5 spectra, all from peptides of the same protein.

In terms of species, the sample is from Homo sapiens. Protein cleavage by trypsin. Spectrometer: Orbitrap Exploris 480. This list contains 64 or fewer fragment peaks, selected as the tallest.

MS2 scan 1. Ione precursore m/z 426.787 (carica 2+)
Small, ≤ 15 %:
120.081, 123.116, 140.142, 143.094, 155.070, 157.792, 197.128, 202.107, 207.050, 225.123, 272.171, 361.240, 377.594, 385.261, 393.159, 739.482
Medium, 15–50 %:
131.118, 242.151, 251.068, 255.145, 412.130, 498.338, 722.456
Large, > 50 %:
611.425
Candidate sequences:
1. LQLLLPR [99%]
Fragment annotation:
272.171,y2+ +PR
385.261,y3+ +L
498.338,y4+ +L
611.425,y5+ +L
739.482,y6+ +Q
242.151,b2+ +LQ
255.145,y2-NH3+
722.456,y6-NH3+
225.123,b2-NH3+

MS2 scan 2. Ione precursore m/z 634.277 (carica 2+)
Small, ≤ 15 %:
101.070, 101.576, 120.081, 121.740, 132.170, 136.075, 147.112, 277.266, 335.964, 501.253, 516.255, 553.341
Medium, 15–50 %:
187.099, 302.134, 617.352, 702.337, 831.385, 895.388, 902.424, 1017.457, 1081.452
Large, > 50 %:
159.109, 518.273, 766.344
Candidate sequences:
1. SVDAEC[Methylthio]VPM[Oxidation]VR [99%]
Fragment annotation:
518.273,y4+
617.352,y5+ +V
766.344,y6+ +C[Methylthio]
895.388,y7+ +E
1081.452,y9+ +DA
302.134,b3+ +SVD
501.253,y4-NH3+
831.385,y7-CH4SO+
902.424,y8-CH4SO+
1017.457,y9-CH4SO+

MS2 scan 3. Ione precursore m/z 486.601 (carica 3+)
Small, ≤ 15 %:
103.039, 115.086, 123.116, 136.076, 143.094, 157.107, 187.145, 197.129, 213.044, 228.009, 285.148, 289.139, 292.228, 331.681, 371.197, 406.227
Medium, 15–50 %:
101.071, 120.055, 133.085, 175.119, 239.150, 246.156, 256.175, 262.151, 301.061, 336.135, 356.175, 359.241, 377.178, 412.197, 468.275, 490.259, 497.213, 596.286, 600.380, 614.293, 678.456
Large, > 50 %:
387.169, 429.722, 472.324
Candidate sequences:
1. EFHTVPFQLLAR [99%]
Fragment annotation:
175.119,y1+ +R
246.156,y2+ +A
359.241,y3+ +L
472.324,y4+ +L
600.380,y5+ +Q
614.293,b5+
356.175,b6++ +P
157.107,y1-H2O+
497.213,b4-H2O+
596.286,b5-H2O+
101.071,Q immonium

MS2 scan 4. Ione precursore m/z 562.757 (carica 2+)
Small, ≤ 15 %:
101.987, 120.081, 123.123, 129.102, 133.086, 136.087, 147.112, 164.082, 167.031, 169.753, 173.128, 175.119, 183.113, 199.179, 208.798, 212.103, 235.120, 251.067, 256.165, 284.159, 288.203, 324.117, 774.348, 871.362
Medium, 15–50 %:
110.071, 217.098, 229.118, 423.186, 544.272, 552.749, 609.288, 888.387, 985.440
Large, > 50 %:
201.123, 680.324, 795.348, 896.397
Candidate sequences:
1. DLTDASVVC[Methylthio]R [99%]
Fragment annotation:
175.119,y1+ +R
324.117,y2+ +C[Methylthio]
423.186,y3+ +V
609.288,y5+ +SV
680.324,y6+ +A
795.348,y7+ +D
896.397,y8+ +T
229.118,b2+ +DL
201.123,a2+

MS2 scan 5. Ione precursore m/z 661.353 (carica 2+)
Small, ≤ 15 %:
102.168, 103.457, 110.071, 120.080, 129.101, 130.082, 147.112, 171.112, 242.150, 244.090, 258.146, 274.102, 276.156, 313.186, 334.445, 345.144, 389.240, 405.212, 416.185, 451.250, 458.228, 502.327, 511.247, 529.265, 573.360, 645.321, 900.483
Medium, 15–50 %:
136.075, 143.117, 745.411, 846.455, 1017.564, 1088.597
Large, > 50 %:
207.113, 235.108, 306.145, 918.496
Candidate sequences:
1. AYAVATGDALLEK [99%]
Fragment annotation:
147.112,y1+ +K
276.156,y2+ +E
389.240,y3+ +L
502.327,y4+ +L
573.360,y5+ +A
745.411,y7+ +GD
846.455,y8+ +T
235.108,b2+ +AY
306.145,b3+ +A
405.212,b4+ +V
129.101,y1-H2O+
258.146,y2-H2O+
207.113,a2+
143.117,int AV-CO
171.112,int AV
242.150,int AVA
274.102,int TGD
136.075,Y immonium

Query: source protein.
Galectin-3-binding protein (LGALS3BP, Q08380).

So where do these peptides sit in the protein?
DLTDASVVCR (54-63), SVDAECVPMVR (196-206), AYAVATGDALLEK (265-277), LQLLLPR (304-310), EFHTVPFQLLAR (382-393).

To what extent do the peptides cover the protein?
The peptides cover 53 of the 585 residues, i.e. 9%.